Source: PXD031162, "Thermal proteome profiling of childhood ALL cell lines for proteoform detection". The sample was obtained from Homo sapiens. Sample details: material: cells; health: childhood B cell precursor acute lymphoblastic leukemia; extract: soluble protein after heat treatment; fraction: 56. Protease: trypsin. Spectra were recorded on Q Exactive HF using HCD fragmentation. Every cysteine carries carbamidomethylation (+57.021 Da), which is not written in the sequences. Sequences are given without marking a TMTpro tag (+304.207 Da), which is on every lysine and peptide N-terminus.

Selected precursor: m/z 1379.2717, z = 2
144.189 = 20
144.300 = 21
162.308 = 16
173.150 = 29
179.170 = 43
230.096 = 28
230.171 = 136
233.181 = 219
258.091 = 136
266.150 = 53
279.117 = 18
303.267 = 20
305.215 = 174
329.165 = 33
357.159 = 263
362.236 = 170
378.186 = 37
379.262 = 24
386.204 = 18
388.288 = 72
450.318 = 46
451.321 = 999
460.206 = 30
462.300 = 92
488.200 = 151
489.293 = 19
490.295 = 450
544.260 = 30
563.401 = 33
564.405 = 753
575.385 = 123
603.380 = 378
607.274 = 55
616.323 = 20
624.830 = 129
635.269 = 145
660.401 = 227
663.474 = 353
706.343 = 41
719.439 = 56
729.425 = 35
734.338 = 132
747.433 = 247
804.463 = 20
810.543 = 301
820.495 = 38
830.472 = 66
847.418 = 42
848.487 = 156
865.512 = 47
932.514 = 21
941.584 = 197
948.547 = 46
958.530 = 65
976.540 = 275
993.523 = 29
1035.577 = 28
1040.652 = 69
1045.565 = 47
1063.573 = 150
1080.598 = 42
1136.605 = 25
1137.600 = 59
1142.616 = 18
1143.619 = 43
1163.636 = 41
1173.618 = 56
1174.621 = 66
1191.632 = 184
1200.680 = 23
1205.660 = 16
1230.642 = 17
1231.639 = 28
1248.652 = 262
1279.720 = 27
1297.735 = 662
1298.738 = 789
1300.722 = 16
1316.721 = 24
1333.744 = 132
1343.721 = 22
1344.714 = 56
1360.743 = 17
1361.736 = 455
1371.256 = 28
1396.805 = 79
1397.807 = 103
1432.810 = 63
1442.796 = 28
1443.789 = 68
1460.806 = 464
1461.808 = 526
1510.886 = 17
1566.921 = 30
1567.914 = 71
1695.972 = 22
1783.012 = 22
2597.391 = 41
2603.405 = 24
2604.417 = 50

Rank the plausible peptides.
GQLGSTQSQGLVPCVMFVLK
How sure: 99%
Also possible: -

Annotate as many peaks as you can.
230.10,int PC-CO
258.09,int PC
279.12,int MF
305.22,tag ion
357.16,int VPC
362.24,b1
378.19,int VMF
386.20,int QLGS
451.32,y1
462.30,a2
488.20,int PCVM
490.30,b2
564.41,y2
575.39,a3
603.38,b3
635.27,int PCVMF
660.40,b4
663.47,y3
719.44,a5
729.43,b5-H2O
734.34,int PCVMFV
747.43,b5
810.54,y4
830.47,b6-H2O
848.49,b6
941.58,y5
948.55,a7
958.53,b7-H2O
976.54,b7
1035.58,a8
1040.65,y6
1045.57,b8-H2O
1063.57,b8
1163.64,a9
1173.62,b9-H2O
1174.62,b9-H2O isotope
1191.63,b9
1200.68,y7
1230.64,b10-H2O
1248.65,b10
1297.74,y8
1298.74,y8 isotope
1333.74,a11
1343.72,b11-H2O
1344.71,b11-NH3
1361.74,b11
1396.81,y9
1397.81,y9 isotope
1432.81,a12
1442.80,b12-H2O
1443.79,b12-NH3
1460.81,b12
1461.81,b12 isotope
1566.92,y11

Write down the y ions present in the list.
y1, y2, y3, y4, y5, y6, y7, y8, y9 and y11.

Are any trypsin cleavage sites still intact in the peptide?
Zero missed sites.